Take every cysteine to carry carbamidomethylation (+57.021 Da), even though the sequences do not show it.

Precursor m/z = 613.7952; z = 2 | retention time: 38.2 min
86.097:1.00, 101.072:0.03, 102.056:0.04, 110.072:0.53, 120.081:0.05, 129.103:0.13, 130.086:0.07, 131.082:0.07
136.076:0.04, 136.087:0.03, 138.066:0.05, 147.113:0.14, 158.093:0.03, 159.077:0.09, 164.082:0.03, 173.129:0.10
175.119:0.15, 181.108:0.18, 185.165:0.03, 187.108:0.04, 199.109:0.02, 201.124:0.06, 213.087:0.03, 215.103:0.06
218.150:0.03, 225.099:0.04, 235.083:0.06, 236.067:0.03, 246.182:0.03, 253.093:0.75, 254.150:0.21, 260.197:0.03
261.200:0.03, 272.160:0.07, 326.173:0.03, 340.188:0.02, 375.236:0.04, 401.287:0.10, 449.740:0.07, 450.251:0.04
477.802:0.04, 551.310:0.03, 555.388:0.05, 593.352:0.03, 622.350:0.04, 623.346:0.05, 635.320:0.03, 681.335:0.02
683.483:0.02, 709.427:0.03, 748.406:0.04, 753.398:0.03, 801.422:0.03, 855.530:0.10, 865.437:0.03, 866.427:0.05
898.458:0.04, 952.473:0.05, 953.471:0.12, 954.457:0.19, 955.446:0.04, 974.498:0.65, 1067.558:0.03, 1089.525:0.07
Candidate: HDPELMESLR
Match confidence: confident, 99%
Modifications: none | Formula: C51H83N15O18S | Theoretical neutral mass: 1225.5761 Da | Backbone bonds with an ion: 6 of 9 | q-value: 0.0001 | From protein: Transcriptional regulator, LuxR family (MXAN_6889, Q1CX69) | Residues: 258-267 | Neutral mass: 1225.576 Da | Stretches of unproven order: P3-E4, M6-E7, S8-L9
What each peak is:
y1 175.12
y3 375.24
y5 635.32
y6 748.41
y8 974.50
y9 1089.53
b2 253.09
y1-NH3 158.09
b2-H2O 235.08
a2 225.10
internal SL-CO 173.13
internal SL 201.12
internal DP 213.09
internal PEL 340.19
Imm-L/I 86.10
Imm-E 102.06
Imm-H 110.07

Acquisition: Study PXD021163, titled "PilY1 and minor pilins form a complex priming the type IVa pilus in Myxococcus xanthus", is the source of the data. The analysed material came from Myxococcus xanthus DK 1622. Experimental condition: strain: DK1622 derivative. Digested with trypsin. The instrument used was Q Exactive.